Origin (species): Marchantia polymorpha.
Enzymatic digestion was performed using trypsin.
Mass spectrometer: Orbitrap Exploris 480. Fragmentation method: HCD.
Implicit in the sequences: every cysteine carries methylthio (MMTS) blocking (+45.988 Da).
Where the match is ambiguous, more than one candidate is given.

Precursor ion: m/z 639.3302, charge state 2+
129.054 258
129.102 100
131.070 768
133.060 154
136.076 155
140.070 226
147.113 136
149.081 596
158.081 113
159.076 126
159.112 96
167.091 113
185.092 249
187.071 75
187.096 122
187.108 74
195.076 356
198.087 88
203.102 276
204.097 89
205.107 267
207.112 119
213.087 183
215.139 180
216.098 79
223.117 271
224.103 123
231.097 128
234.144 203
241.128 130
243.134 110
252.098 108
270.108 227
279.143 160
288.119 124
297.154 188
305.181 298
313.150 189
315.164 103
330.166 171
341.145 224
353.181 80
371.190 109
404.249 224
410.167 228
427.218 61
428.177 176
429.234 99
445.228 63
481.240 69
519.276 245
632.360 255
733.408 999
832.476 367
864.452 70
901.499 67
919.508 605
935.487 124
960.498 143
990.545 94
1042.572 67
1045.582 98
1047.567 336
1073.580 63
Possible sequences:
1. ETGASVTLDVASK 99%
Chemical formula: C53H92N14O22; Theoretical neutral mass: 1276.6511 Da; Error: -4.1 ppm; Share of listed intensity explained: 51%; Bond coverage: 11 of 12; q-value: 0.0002; Neutral mass: 1276.646 Da
Assignments:
147.113 y1 +K
234.144 y2 +S
305.181 y3 +A
404.249 y4 +V
519.276 y5 +D
632.360 y6 +L
733.408 y7 +T
832.476 y8 +V
919.508 y9 +S
990.545 y10 +A
1047.567 y11 +G
231.097 b2 +ET
288.119 b3 +G
129.102 y1-H2O
901.499 y9-H2O
213.087 b2-H2O
270.108 b3-H2O
341.145 b4-H2O
428.177 b5-H2O
203.102 a2
159.076 TG internal
159.112 SV-CO internal
187.108 SV internal
198.087 GAS-H2O internal
215.139 TL internal
216.098 GAS internal
315.164 GASV internal
330.166 TLD internal
429.234 VTLD internal